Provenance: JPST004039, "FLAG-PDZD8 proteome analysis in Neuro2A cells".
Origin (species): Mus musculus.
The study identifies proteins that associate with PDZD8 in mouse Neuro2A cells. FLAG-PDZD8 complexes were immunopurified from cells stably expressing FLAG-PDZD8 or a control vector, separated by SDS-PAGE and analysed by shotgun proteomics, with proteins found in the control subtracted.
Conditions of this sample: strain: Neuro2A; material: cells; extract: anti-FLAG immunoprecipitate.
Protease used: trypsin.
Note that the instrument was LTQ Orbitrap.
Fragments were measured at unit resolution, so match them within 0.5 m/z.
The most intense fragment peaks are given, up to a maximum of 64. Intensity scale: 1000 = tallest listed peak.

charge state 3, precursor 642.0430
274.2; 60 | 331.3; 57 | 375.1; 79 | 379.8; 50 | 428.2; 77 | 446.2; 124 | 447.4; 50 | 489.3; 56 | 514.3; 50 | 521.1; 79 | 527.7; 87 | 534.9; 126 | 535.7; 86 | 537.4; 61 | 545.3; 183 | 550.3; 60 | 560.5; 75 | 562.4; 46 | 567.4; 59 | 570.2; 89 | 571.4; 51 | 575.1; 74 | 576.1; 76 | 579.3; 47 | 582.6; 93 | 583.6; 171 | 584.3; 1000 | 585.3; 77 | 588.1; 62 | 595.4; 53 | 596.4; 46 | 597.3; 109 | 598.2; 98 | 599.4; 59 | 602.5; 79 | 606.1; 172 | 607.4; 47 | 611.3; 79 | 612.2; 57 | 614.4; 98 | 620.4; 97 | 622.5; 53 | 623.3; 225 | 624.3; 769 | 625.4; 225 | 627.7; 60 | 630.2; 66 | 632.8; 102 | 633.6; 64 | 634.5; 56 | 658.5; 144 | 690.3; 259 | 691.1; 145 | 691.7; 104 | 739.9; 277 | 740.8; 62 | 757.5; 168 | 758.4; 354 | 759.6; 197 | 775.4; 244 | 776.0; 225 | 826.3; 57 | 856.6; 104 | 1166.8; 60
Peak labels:
274.2	y2
331.3	b2
375.1	y3
446.2	y4
447.4	y4 13C
489.3	b4
534.9	b10^2
545.3	y5
658.5	y6
690.3	b13^2 or y13^2
739.9	b14^2
757.5	y7
758.4	b7
759.6	b7 13C
775.4	b15^2
856.6	y8
1166.8	y11
Proposed sequence: C[Propionamide]RASGLVPNVVVLVATVR
Match confidence: 40%
Neutral mass: 1923.107 Da